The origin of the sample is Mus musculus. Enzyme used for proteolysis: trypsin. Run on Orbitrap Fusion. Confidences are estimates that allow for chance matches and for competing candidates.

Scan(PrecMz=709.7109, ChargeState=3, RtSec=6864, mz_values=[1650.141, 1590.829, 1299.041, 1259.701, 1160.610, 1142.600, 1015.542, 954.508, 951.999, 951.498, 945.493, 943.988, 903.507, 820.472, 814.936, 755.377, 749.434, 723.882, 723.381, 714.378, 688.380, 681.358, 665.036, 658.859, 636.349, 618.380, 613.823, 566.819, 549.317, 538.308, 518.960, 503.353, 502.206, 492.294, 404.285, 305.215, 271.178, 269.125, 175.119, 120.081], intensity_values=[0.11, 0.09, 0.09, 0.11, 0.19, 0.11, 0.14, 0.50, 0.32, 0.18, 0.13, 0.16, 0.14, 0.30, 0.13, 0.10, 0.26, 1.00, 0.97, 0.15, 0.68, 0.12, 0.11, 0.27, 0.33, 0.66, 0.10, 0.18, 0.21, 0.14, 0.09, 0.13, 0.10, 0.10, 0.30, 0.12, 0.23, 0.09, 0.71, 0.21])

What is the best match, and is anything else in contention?
* (+304.21)-VVDEREQM(+15.99)AISGGFIR | 0.99

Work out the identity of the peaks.
175.119 is y1, 492.294 is y4, 549.317 is y5, 636.349 is y6, 749.434 is y7, 820.472 is y8, 755.377 is y13++, 404.285 is b1, 503.353 is b2, 618.380 is b3, 271.178 is y2-NH3, 903.507 is y9-CH4SO, 1160.610 is y11-CH4SO, 723.381 is y13-CH4SO++, 1015.542 is b6-NH3, 688.380 is p-CH4SO+++, 120.081 is imm(F), 305.215 is intact tag, 723.882 is y13-CH4SO++ isotope

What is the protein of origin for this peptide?
Synaptosomal-associated protein 25 (Snap25, P60879), residues 120 to 135.

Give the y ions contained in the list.
y1, y4, y5, y6, y7, y8 and y13.

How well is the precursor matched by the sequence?
The error is -0.3 ppm, given a calculated m/z of 709.7111.

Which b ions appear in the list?
b1, b2 and b3.